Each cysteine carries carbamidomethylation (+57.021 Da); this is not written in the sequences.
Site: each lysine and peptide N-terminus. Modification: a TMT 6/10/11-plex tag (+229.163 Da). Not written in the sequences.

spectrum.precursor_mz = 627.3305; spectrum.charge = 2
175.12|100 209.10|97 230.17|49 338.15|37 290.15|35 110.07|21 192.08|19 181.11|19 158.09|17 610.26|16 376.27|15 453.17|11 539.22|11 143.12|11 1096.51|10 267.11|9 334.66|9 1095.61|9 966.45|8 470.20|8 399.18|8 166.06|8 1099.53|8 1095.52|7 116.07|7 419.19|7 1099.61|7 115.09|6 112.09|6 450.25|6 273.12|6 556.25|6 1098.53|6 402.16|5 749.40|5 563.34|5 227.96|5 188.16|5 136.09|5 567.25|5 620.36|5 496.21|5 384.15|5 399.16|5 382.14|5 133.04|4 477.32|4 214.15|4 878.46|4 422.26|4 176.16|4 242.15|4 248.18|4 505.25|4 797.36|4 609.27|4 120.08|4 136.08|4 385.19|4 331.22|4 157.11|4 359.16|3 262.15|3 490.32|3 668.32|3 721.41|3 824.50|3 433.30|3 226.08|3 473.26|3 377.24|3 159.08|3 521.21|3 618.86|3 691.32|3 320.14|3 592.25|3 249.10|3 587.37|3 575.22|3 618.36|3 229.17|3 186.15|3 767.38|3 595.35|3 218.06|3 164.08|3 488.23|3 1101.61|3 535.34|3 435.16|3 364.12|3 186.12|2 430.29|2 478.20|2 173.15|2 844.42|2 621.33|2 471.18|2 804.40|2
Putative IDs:
#1 GYLGECGIR (prob. 0.99)
Mods: only the fixed ones
Molecular formula: C51[13C]4H89N14[15N]O16S
Explained intensity: 28%
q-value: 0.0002
From protein: alanine transaminase (Alat, Q9VYD9)
Position in protein: 394-402
Protein's organism: Drosophila melanogaster
Fragment annotation:
112.09 R-NH3 immonium
133.04 C(cam) immonium
136.08 Y immonium
157.11 y1-H2O
158.09 y1-NH3
175.12 y1
230.17 intact tag
422.26 a2
450.25 b2
488.23 y4-NH3
505.25 y4
535.34 a3
563.34 b3
620.36 b4
691.32 y6
721.41 a5
749.40 b5
804.40 y7
966.45 b7

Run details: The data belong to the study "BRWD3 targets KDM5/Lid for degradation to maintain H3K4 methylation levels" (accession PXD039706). The biological source of the sample is Drosophila melanogaster. Sample details: material: embryos; time: 18-24 h after egg laying; extract: anti-HA immunoprecipitation; mixed conditions: BRWD3-HA IP and Oregon-R control IP, 3 replicates each. Peptides were generated by digestion with trypsin. Tandem mass spectra were obtained on Orbitrap Fusion by means of HCD fragmentation.